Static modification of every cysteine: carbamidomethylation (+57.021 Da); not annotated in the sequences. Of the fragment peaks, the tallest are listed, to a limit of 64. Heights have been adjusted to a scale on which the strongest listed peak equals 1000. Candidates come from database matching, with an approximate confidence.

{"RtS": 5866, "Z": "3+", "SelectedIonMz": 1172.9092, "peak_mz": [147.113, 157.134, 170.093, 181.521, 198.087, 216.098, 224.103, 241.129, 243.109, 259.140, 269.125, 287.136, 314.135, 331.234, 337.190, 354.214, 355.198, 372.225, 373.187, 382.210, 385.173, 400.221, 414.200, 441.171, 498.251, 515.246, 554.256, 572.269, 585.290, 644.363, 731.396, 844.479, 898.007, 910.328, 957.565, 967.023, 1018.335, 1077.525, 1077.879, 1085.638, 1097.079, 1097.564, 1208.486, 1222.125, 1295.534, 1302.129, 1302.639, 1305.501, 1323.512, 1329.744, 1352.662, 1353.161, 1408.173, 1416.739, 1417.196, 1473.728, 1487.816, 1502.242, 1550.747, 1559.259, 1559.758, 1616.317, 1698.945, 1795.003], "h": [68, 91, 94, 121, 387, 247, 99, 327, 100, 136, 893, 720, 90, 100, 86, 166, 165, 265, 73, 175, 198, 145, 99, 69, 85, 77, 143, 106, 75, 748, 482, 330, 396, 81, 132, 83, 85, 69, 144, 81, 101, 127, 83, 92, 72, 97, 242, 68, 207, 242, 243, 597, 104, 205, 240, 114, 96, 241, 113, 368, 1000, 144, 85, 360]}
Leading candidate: GGTAIN(deam)GLQTCSYCTHPPLASPFQILSPSEAIK
Conf.: medium, 75%
Alternative assignments: GGTAINGLQ(deam)TCSYCTHPPLASPFQILSPSEAIK - very low, 20%
Protein's organism: Pisum sativum; Neutral mass: 3515.706 Da
Ion assignments for the leading candidate: 147.113 [y(1)+] | 331.234 [y(3)+] | 644.363 [y(6)+] | 731.396 [y(7)+] | 844.479 [y(8)+] | 957.565 [y(9)+] | 1329.744 [y(12)+] | 1487.816 [y(14)+] | 1795.003 [y(17)+] | 898.007 [y(17)++] | 1097.079 [y(20)++] | 1222.125 [y(22)++] | 1302.129 [y(23)++] | 1352.662 [y(24)++] | 1559.259 [y(28)++] | 216.098 [b(3)+] | 287.136 [b(4)+] | 400.221 [b(5)+] | 515.246 [b(6)+] | 572.269 [b(7)+] | 1408.173 [y(25)-NH3++] | 1550.747 [y(28)-NH3++] | 198.087 [b(3)-H2O+] | 269.125 [b(4)-H2O+] | 382.210 [b(5)-H2O+] | 554.256 [b(7)-H2O+] | 259.140 [a(4)+] | 372.225 [a(5)+] | 314.135 [internal PSE] | 373.187 [internal PFQ] | 385.173 [internal PSEA] | 414.200 [internal N(deam)GLQ] | 1302.639 [y(23)++ isotope] | 1353.161 [y(24)++ isotope] | 1559.758 [y(28)++ isotope]

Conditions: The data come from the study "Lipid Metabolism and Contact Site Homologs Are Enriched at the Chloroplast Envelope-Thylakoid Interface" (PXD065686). Organism: Lathyrus oleraceus. Recorded for this sample: material: chloroplast membrane fraction; extract: sucrose gradient membrane fraction, in-gel tryptic digest. Digestion enzyme: trypsin. MS instrument: Orbitrap Eclipse.